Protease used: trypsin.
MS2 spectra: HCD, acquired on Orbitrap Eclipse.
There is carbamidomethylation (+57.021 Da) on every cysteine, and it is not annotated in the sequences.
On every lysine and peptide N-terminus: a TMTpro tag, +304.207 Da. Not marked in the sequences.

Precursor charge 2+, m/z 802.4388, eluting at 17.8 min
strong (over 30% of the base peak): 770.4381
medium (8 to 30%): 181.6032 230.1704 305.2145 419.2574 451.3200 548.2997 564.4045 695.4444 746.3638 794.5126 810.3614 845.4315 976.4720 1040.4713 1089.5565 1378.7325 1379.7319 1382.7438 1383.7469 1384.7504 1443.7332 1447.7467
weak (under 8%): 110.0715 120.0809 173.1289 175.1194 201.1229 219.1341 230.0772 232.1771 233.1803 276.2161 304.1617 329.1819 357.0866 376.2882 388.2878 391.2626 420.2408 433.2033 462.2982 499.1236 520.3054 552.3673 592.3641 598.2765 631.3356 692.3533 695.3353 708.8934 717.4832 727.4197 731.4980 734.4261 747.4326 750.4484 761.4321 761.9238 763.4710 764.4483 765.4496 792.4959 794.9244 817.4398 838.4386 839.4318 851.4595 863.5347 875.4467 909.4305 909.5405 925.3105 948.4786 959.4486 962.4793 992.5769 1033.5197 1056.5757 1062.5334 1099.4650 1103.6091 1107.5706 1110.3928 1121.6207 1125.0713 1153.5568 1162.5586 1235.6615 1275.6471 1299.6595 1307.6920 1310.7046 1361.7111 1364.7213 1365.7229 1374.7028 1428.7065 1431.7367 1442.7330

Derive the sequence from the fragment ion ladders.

The precursor's neutral mass is 1602.863 Da, given m/z 802.4388 and charge 2+.

y ions, from the C-terminus, starting at water plus a proton (19.018):
y1 451.3200: +432.3022 = K(+304.21)
y2 564.4045: +113.0845 = L/I
y3 695.4444: +131.0399 = M
y4 794.5126: +99.0682 = V
y5 909.5405: +115.0279 = D
y6 1056.5757: +147.0352 = M(+15.99)
Gap from the last y ion to MH+: 547.29 = tentatively D + Q, or E + N, or G + W, after taking off the terminal +304.21, order unknown

In the b series, reading runs from the N-terminus and begins at a proton (1.007):
b1 419.2574: +418.2501 = N with the terminal +304.21
b2 548.2997: +129.0423 = E
b3 695.3353: +147.0356 = M(+15.99)
b4 810.3614: +115.0261 = D
b5 909.4305: +99.0691 = V
b6 1040.4713: +131.0408 = M
b7 1153.5568: +113.0855 = L/I
Difference between MH+ less water and the last b ion: 432.30 = K(+304.21)

The peptide in the match is NEM[+15.9949]DVMIK, at 1602.861 Da by calculation. The mass differences alone cannot distinguish L from I.

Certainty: 0.99
Interpreted peaks:
451.3200 → y1
564.4045 → y2
695.4444 → y3
794.5126 → y4
909.5405 → y5
1056.5757 → y6
419.2574 → b1
548.2997 → b2
695.3353 → b3
810.3614 → b4
909.4305 → b5
1040.4713 → b6
1153.5568 → b7
992.5769 → y6-CH4SO
1121.6207 → y7-CH4SO
631.3356 → b3-CH4SO
746.3638 → b4-CH4SO
845.4315 → b5-CH4SO
976.4720 → b6-CH4SO
1089.5565 → b7-CH4SO
391.2626 → a1
520.3054 → a2
770.4381 → prec-CH4SO^2
305.2145 → tag ion